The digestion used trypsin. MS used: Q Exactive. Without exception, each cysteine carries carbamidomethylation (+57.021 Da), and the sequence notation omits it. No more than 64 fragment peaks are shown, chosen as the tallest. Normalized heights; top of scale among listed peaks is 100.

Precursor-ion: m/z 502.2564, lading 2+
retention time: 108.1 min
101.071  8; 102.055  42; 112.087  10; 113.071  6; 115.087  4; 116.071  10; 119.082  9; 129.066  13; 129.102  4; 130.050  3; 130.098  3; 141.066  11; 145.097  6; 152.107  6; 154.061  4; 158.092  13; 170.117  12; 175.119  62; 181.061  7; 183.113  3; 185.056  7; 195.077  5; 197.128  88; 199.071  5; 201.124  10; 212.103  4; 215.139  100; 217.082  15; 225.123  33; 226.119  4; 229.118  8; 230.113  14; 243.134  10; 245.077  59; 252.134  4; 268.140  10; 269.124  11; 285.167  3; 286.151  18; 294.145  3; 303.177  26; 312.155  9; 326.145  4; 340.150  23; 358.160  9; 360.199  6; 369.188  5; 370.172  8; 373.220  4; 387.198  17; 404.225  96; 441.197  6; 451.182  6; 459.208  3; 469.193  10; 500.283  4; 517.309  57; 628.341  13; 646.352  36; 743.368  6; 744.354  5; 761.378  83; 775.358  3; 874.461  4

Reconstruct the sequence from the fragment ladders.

The neutral mass is 1002.498 Da for the 2+ precursor at m/z 502.2564.

y series from the C-terminal end, starting value H2O + H+ (19.018):
y1 175.119: +156.101 = R
y2 303.177: +128.058 = Q
y3 404.225: +101.048 = T
y4 517.309: +113.084 = L/I
y5 646.352: +129.043 = E
y6 761.378: +115.026 = D
y7 874.461: +113.083 = L/I
Spacing between the final y ion and MH+: 129.04 = E

Reading the b ions from the N-terminus, with a proton (1.007) as the start:
b2 243.134: +242.127 = perhaps E + L/I, or K + N (order unknown)
b3 358.160: +115.026 = D

Record: peptide ELDEITQR, matched; mass 1002.498 Da, calculated. Telling L from I takes more than these masses.

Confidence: 99%
Explained peaks:
- 175.119: y1
- 303.177: y2
- 404.225: y3
- 517.309: y4
- 646.352: y5
- 761.378: y6
- 874.461: y7
- 243.134: b2
- 358.160: b3
- 158.092: y1-NH3
- 285.167: y2-H2O
- 286.151: y2-NH3
- 387.198: y3-NH3
- 500.283: y4-NH3
- 628.341: y5-H2O
- 743.368: y6-H2O
- 744.354: y6-NH3
- 225.123: b2-H2O
- 340.150: b3-H2O
- 469.193: b4-H2O
- 102.055: a1
- 215.139: a2
- 201.124: internal LD-CO
- 212.103: internal TQ-H2O
- 217.082: internal DE-CO
- 229.118: internal LD
- 230.113: internal TQ
- 245.077: internal DE
- 459.208: internal DEIT
- 101.071: Imm-Q
- 112.087: Imm-R-NH3